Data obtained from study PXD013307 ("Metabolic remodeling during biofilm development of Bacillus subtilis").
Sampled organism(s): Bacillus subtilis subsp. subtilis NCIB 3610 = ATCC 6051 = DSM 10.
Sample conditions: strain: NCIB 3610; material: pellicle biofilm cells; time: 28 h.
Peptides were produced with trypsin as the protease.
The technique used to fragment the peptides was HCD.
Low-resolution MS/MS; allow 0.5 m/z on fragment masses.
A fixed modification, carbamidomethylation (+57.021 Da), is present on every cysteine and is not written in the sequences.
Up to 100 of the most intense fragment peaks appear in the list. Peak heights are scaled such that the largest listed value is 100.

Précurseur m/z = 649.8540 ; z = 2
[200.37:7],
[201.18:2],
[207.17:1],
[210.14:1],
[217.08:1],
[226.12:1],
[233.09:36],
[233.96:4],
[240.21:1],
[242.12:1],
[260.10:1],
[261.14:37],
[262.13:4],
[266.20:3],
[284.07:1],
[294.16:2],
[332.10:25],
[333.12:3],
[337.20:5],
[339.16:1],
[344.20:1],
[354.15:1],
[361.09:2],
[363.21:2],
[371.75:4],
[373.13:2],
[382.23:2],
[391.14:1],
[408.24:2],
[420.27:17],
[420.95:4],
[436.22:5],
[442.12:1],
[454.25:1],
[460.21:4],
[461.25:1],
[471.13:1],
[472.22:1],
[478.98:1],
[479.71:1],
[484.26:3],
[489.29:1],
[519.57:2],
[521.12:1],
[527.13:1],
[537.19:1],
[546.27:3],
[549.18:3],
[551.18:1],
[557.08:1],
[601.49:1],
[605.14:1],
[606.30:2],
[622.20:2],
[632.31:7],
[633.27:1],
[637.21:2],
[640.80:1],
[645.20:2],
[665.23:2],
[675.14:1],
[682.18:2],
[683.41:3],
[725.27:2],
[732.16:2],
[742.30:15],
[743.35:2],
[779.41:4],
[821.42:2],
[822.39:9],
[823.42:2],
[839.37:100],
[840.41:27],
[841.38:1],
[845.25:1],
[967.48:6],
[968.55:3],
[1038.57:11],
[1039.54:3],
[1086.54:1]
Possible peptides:
  PYAKPPVGQWR (confidence 99%)
PTMs: none
Molecular formula: C62H91N17O14
Theoretical neutral mass: 1297.6931 Da
Precursor mass error: +0.2 ppm
Explained intensity: 72%
Cleavages seen: 6 of 10
Protein match: Para-nitrobenzyl esterase (pnbA, P37967)
Residues: 28-38
Taxon: Bacillus subtilis
Measured neutral mass: 1297.693 Da
Peptide ends: one end was not made by the enzyme
Fragment matches: 546.27 = y4+, 645.20 = y5+, 742.30 = y6+, 371.75 = y6++, 839.37 = y7+, 420.27 = y7++, 967.48 = y8+, 484.26 = y8++, 1038.57 = y9+, 261.14 = b2+, 332.10 = b3+, 460.21 = b4+, 821.42 = y7-H2O+, 822.39 = y7-NH3+, 233.09 = a2+, 461.25 = b4+ isotope, 743.35 = y6+ isotope, 823.42 = y7-NH3+ isotope, 840.41 = y7+ isotope, 968.55 = y8+ isotope, 1039.54 = y9+ isotope